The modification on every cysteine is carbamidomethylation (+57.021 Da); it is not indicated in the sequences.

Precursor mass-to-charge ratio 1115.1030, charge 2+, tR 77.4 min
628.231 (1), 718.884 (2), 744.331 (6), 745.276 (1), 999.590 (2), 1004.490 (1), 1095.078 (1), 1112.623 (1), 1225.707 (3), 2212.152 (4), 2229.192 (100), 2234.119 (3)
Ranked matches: {"NHYETVFILNPVLSEVQVK": "possible"}
Peaks accounted for:
y10 1112.623
y11 1225.707
b6 744.331
b8 1004.490
b5-NH3 628.231
prec 2229.192

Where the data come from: Derived from Flavobacterium johnsoniae. Recorded for this sample: medium: CYE medium. The proteins had been digested by trypsin. Mass spectrometer: timsTOF Pro.